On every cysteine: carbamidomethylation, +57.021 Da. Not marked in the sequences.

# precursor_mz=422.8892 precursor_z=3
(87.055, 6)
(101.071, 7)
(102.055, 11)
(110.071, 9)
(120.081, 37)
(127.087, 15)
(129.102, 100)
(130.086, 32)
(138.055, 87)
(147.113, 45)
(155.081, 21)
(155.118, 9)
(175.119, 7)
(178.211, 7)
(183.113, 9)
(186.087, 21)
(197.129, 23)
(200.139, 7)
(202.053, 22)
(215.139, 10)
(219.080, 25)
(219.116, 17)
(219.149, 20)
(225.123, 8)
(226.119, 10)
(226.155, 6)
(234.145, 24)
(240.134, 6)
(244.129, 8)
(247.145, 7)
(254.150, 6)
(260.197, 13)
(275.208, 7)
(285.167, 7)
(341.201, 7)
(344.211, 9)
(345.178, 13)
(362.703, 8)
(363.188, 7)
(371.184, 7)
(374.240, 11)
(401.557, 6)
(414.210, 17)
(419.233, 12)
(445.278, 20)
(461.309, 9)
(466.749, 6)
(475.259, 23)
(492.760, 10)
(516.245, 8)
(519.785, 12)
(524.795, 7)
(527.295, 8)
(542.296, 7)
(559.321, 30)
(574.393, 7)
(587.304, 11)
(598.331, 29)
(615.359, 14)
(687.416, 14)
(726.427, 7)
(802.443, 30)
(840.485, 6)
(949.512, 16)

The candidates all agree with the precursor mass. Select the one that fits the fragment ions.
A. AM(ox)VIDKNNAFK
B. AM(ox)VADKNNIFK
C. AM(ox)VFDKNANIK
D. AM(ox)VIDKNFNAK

C - AM(ox)VFDKNANIK.

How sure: high
Matched peaks: 87.06 (immonium N) | 120.08 (immonium F) | 129.10 (y1-H2O) | 130.09 (y1-NH3) | 147.11 (y1) | 155.08 (b2-CH4SO) | 219.08 (b2) | 254.15 (b3-CH4SO) | 260.20 (y2) | 344.21 (y6^2) | 374.24 (y3) | 401.56 (prec-CH4SO^3) | 445.28 (y4) | 466.75 (y8-NH3^2) | 475.26 (y8^2) | 516.25 (b5-CH4SO) | 524.80 (y9^2) | 542.30 (y5-NH3) | 559.32 (y5) | 687.42 (y6) | 802.44 (y7) | 949.51 (y8)